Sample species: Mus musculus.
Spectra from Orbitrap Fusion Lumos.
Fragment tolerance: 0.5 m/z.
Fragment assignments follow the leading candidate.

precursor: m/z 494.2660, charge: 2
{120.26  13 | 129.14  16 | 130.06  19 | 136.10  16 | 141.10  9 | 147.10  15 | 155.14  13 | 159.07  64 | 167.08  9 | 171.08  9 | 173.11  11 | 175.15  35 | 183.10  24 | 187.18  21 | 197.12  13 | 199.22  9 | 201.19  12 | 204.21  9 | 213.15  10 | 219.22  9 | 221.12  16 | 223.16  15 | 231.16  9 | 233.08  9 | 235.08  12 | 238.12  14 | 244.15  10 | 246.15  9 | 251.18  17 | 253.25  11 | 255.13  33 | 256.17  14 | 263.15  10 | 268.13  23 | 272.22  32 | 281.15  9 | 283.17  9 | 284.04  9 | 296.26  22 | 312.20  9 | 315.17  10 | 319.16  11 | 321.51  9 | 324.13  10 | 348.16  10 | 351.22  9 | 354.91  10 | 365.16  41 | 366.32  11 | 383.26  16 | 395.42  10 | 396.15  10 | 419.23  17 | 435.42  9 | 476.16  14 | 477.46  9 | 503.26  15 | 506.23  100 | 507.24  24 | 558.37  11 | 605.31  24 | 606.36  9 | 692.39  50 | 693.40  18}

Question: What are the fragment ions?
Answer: 506.23 y4; 692.39 y6; 365.16 b4-H2O; 175.15 y1; 255.13 y2-NH3; 272.22 y2; 507.24 y4 iso1; 183.10 b2; 605.31 y5; 268.13 a3; 296.26 b3; 693.40 y6 iso1; 419.23 y3; 383.26 b4; 155.14 a2; 366.32 b4-H2O iso1; 606.36 y5 iso1

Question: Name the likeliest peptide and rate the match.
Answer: (pyro)-QAISVSFPR (confidence 99%)

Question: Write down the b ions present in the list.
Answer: b2, b3 and b4.

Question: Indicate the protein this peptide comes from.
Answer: Proton-associated sugar transporter A (Slc45a1, Q8BIV7), residues 402 to 410.

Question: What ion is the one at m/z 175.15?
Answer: At m/z 175.15: y1, corresponding to the last residue (R), charge 1+.